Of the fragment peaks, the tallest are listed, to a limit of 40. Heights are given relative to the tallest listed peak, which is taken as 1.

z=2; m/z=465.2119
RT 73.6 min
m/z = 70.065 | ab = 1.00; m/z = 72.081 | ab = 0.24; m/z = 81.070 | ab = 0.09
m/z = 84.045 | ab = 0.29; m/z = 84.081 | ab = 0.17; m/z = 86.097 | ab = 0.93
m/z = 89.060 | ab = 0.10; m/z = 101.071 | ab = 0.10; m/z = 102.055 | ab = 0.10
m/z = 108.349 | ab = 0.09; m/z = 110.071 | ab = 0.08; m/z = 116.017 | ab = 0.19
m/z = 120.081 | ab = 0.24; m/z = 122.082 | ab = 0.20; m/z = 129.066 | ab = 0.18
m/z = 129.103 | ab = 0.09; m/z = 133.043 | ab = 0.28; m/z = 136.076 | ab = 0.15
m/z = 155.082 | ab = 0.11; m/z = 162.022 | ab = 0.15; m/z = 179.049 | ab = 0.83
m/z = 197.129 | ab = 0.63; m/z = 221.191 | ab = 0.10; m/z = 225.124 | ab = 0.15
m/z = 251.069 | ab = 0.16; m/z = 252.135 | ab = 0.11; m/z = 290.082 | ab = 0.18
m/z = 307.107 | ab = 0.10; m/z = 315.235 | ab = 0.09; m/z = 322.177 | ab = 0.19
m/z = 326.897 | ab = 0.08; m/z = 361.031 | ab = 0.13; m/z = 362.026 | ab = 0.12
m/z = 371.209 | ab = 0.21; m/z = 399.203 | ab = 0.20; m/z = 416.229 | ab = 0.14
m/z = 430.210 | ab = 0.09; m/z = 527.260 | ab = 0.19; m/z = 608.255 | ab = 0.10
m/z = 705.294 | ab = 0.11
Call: (pyro)-QLPPGFQC(cam), 99%
Mods: cyclisation to pyroglutamate on the N-terminus and carbamidomethylation on C8; Chemical formula: C42H60N10O12S; Mass error: -2.2 ppm; Bond coverage: 4 of 7; Protein: (thale cress) hypothetical protein (At1g12090, A0A178W1A4); Protein positions: 130-137; Order not shown by the fragments: Q1-L2, P4-F6
Fragment ions: y1 179.049, y2 307.107, y5 608.255, y6 705.294, b2 225.124, b3 322.177, y2-NH3 290.082, a1 84.045, a2 197.129, int(PG) 155.082, int(PPG) 252.135, int(PPGF) 399.203, int(PGFQ) 430.210, int(PPGFQ) 527.260, imm P 70.065, imm L/I 86.097, imm Q 101.071, imm F 120.081, imm C(cam) 133.043

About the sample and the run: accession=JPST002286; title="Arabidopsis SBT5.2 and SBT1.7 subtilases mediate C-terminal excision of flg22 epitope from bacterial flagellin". Sample conditions: organism: Arabidopsis thaliana; strain: Columbia; material: submerged culture medium; genotype: wild type; medium: B5 liquid medium with 1% sucrose; extract: Lys-C/trypsin digest. The digestion used trypsin. Fragmentation was carried out by HCD, with Q Exactive as the instrument.